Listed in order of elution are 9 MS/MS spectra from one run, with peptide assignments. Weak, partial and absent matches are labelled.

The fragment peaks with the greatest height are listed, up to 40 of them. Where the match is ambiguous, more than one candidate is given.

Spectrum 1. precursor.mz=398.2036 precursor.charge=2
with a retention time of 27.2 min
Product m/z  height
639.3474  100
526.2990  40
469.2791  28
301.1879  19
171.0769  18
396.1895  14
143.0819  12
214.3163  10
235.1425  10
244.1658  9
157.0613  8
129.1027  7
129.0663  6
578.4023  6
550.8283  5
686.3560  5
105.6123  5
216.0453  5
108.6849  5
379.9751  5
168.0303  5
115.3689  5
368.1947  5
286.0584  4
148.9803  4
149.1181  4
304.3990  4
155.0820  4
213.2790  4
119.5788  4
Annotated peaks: y2+ +PK 244.1658, y3+ +G 301.1879, y5+ +AP 469.2791, y5++ 235.1425, y6+ +G 526.2990, y1-H2O+ 129.1027
Shortlist:
1. GDPGAPGPK | 95%

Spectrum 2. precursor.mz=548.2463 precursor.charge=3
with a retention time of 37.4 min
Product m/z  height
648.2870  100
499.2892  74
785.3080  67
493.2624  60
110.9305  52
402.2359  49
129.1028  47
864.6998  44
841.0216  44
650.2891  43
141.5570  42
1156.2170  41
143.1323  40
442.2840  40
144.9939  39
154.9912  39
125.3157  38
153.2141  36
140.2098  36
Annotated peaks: y4+ 402.2359, y5+ +P 499.2892, y6+ +C(mmts) 648.2870, b7+ 785.3080, y1-H2O+ 129.1028
Shortlist:
1. HSQTTDDPLC(mmts)PPGTK | 90%

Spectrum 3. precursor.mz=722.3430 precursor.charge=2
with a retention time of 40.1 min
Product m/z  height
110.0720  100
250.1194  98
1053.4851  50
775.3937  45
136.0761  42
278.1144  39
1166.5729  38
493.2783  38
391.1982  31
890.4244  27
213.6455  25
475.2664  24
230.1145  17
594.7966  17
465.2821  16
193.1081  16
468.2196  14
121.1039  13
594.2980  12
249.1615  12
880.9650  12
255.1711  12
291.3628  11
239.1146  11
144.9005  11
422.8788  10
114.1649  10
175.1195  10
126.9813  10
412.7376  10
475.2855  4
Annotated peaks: y1+ +R 175.1195, y7+ 775.3937, y8+ +D 890.4244, y9+ +Y 1053.4851, y10+ +L 1166.5729, b2+ +NY 278.1144, b3+ +L 391.1982, a2+ 250.1194, imm Y 136.0761
Shortlist:
1. NYLYDGEEIATR | 90%

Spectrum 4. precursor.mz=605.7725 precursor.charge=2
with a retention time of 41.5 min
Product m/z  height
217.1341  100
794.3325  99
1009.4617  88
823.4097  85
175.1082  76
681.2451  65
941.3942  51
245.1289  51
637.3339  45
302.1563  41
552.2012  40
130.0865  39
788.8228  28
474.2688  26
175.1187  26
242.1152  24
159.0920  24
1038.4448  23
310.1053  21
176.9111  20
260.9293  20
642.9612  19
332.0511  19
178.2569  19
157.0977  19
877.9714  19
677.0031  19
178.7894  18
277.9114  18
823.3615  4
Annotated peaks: y1+ +R 175.1187, y5+ 552.2012, y6+ +E 681.2451, y7+ +I 794.3325, y8+ +F 941.3942, y9+ +P 1038.4448
Shortlist:
1. ATPFIEC(mmts)NGGR | 99%

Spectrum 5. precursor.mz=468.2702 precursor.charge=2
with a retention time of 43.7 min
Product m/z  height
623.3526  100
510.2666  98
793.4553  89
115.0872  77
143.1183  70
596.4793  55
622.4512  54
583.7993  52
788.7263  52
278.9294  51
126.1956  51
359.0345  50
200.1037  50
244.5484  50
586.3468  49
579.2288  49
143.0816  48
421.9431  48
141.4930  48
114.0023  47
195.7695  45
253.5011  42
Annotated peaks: y4+ 510.2666, y5+ +L 623.3526, y7+ +GL 793.4553, b2+ +AA 143.0816, b3+ +G 200.1037, a2+ 115.0872
Shortlist:
1. AAGLLSTFR | 99%

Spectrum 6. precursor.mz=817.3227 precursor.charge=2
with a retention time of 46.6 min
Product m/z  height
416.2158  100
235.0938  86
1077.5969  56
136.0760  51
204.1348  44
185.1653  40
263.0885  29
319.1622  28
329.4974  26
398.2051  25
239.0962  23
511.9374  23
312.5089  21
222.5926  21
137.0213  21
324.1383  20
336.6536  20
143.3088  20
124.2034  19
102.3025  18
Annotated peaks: y2+ +GK 204.1348, y3+ +D 319.1622, y4+ +P 416.2158, b2+ +C(mmts)L 263.0885, y4-H2O+ 398.2051, a2+ 235.0938, imm Y 136.0760
Shortlist:
1. C(mmts)LC(mmts)NEGYELTPDGK | 90%

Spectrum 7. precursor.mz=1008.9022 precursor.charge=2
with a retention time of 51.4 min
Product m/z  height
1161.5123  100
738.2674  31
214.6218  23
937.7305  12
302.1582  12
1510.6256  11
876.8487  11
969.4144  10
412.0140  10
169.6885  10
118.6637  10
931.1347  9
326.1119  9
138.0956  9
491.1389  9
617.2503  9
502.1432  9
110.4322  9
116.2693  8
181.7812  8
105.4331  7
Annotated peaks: y6+ 738.2674, y10+ 1161.5123, y13+ +SC(mmts)L 1510.6256
Shortlist:
1. ATGQC(mmts)SC(mmts)LPNVIGQNC(mmts)DR | 60%

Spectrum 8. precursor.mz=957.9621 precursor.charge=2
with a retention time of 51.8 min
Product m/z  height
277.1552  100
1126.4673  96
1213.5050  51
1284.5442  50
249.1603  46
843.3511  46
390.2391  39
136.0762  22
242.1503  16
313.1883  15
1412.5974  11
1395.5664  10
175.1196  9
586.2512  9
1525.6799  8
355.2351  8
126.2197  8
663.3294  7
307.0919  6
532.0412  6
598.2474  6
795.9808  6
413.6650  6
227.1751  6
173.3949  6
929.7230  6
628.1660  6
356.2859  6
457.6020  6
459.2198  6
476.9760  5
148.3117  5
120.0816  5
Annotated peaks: y1+ +R 175.1196, y4+ +YVC(mmts) 586.2512, y7+ +AGE 843.3511, y10+ +PAD 1126.4673, y11+ +S 1213.5050, y12+ +A 1284.5442, y13+ +Q 1412.5974, y14+ +L 1525.6799, b2+ +LY 277.1552, b3+ +I 390.2391, y2-NH3+ 307.0919, y11-H2O++ 598.2474, y13-NH3+ 1395.5664, a2+ 249.1603, int(IL) 227.1751, int(LQ) 242.1503, int(LQA) 313.1883, int(ILQ) 355.2351, imm Y 136.0762
Shortlist:
1. LYILQASPADAGEYVC(mmts)R | 99%

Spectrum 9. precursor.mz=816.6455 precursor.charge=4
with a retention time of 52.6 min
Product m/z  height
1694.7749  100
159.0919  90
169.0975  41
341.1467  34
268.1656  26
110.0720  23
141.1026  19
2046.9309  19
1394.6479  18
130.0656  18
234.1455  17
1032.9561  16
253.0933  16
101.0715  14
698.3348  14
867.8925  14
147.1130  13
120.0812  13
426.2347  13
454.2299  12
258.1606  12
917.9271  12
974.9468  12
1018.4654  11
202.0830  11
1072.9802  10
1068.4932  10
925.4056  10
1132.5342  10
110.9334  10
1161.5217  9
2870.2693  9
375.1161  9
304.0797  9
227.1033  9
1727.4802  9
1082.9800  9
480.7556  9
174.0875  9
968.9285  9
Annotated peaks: y1+ +K 147.1130, y2+ +S 234.1455, y6+ 698.3348, y13+ 1394.6479, b3+ +GC(mmts)P 304.0797, b4+ +A 375.1161, imm Q 101.0715, imm H 110.0720
Shortlist:
1. GC(mmts)PAVMPIDHVYGTLGIVGATTTQHYSDVSK | 60%

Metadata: This one is from Mus musculus. Atlas of the normal mouse pancreas matrisome, built to inform a synthetic 3D matrix for pancreatic ductal adenocarcinoma organoids. Extracellular matrix proteins from normal pancreata of 10 C57BL/6 mice were profiled by label-free LC-MS/MS. Conditions of this sample: strain: C57BL/6; material: pancreas; health: normal; extract: extracellular matrix proteins. Proteins were digested with trypsin. The experiment used Q Exactive HF-X as its mass spectrometer.